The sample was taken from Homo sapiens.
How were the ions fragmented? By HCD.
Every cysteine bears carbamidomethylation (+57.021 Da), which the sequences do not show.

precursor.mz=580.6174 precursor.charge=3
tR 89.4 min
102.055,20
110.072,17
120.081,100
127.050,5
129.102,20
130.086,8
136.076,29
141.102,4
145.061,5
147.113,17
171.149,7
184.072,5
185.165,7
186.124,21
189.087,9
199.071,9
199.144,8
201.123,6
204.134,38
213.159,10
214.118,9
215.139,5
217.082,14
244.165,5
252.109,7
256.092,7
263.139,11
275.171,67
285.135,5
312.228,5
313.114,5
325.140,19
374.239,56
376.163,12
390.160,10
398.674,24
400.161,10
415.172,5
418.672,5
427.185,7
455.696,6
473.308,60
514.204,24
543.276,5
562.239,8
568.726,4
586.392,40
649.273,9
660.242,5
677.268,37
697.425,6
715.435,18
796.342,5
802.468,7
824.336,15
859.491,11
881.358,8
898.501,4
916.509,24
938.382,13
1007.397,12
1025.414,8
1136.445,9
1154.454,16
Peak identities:
120.081 F immonium
275.171 y3
473.308 y5
374.239 y4
586.392 y6
204.134 y2
677.268 b5
136.076 Y immonium
514.204 b4
916.509 y10
186.124 y2-H2O
129.102 y1-H2O
102.055 E immonium
715.435 y7
147.113 y1
110.072 H immonium
1154.454 b10
824.336 b6
217.082 int SE
938.382 b8
1007.397 b9-H2O
859.491 y9
213.159 int IV
400.161 b3
189.087 int SE-CO
199.071 int SE-H2O
1136.445 b10-H2O
649.273 a5
130.086 y1-NH3
881.358 b7
1025.414 b9
199.144 int VV
562.239 int FHNY
252.109 int HN
171.149 int VV-CO
185.165 int IV-CO
802.468 y8
697.425 y7-H2O
285.135 int FH
127.050 int GS-H2O
660.242 b5-NH3
796.342 a6
415.172 int HNY
145.061 int GS
312.228 int IVV
568.726 b10-H2O++
898.501 y10-H2O
Proposed peptides:
* N[Deamidated]FHNYFGGSEIVVAGK [highly likely]
Modifications: deamidation on N1 | Elemental formula: C80H114N20O24 | Error: -0.6 ppm | Explained intensity: 85% | Cleavages seen: 13 of 15 | Species: Homo sapiens | Precursor neutral mass: 1738.830 Da